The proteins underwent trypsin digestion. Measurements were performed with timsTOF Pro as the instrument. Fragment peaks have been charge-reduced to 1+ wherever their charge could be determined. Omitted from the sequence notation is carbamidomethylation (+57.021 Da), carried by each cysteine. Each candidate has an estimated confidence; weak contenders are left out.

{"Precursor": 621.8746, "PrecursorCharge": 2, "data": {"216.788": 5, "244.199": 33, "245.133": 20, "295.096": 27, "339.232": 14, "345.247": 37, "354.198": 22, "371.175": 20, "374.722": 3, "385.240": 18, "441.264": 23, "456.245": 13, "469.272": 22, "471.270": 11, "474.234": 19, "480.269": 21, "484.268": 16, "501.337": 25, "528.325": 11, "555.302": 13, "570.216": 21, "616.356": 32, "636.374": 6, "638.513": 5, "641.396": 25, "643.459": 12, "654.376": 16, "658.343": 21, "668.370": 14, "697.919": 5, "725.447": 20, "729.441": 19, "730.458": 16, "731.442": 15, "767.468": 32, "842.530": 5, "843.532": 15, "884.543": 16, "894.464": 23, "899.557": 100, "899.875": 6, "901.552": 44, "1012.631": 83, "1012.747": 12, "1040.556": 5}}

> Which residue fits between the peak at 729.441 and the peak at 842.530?
Subtraction gives 113.089, which matches the residue mass of leucine or isoleucine (L/I) (113.084).

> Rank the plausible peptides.
VMLGLLDGVVVK
Estimated confidence: 99%

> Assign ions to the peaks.
345.247 y3
501.337 y5
616.356 y6
729.441 y7
842.530 y8
899.557 y9
1012.631 y10

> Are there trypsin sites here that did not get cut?
None present.

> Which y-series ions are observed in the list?
y3, y5, y6, y7, y8, y9 and y10.

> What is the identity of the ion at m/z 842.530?
At m/z 842.530 the ion is y8, which denotes the last 8 residues (LLDGVVVK), charge 1+.

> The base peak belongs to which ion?
m/z 899.557 is assigned as y9, that is, the last 9 residues (GLLDGVVVK), charge 1+.